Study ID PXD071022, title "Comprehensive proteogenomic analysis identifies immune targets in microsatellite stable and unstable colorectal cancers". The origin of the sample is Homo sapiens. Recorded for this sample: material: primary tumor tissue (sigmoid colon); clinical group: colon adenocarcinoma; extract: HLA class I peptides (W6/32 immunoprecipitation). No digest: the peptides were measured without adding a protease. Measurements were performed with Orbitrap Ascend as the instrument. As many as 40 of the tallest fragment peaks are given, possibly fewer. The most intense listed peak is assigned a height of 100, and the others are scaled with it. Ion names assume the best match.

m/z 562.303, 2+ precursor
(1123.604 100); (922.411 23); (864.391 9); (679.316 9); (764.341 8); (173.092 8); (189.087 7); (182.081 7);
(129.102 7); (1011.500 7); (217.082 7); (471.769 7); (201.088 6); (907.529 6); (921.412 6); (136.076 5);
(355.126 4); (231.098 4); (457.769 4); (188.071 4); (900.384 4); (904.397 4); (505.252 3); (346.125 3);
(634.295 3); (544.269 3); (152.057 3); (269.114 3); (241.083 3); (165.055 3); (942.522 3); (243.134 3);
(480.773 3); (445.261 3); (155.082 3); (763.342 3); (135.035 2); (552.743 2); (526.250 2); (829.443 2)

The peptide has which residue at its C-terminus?
Y (tyrosine).

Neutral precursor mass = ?
It comes to 1122.591 Da, via (m/z − 1.00728) × 2.

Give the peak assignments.
182.081  y1
907.529  y7
217.082  b2
346.125  b3
829.443  b7
942.522  b8
471.769  b8(2+)
445.261  y7-H2O(2+)
189.087  a2
1123.604  precursor
136.076  immonium Y

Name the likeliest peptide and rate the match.
SEEVQKKLY
Match confidence: 98%

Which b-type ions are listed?
b2, b3, b7 and b8.

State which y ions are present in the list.
y1 and y7.

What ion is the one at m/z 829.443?
Identity of m/z 829.443: b7 - the first 7 residues (SEEVQKK), charge 1+.

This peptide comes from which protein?
Cytochrome P450 20A1 (CYP20A1, Q6UW02), residues 295 to 303.